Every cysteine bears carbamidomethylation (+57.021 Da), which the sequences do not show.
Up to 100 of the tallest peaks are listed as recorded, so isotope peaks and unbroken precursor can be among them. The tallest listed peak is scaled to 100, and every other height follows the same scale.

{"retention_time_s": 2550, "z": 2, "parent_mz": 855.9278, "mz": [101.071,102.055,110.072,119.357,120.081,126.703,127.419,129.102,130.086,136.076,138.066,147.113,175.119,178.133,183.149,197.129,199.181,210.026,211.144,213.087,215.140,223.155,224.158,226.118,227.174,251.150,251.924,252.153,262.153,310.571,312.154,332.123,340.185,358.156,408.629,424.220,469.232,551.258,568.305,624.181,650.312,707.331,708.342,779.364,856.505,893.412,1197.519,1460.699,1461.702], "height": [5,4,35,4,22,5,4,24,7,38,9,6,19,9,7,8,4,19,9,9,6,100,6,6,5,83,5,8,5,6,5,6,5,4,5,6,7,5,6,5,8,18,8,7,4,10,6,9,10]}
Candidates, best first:
1. HLPLEEVWGPENYK - 90%
Chemical formula: C80H115N19O23; Theoretical neutral mass: 1709.8413 Da; Explained intensity: 64%; Bonds covered: 6 of 13; Protein's organism: Homo sapiens; Precursor neutral mass: 1709.841 Da
Annotation: 147.113 is y1 | 424.220 is y3 | 650.312 is y5 | 707.331 is y6 | 893.412 is y7 | 1460.699 is y12 | 251.150 is b2 | 129.102 is y1-H2O | 130.086 is y1-NH3 | 223.155 is a2 | 183.149 is LP-CO internal | 211.144 is LP internal | 340.185 is PLE internal | 102.055 is E immonium | 110.072 is H immonium | 136.076 is Y immonium | 224.158 is a2 isotope | 252.153 is b2 isotope | 1461.702 is y12 isotope

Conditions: The sample material stems from Homo sapiens. The sample: material: ejaculated spermatozoa. The digestion used trypsin. The peptide ions were fragmented by HCD.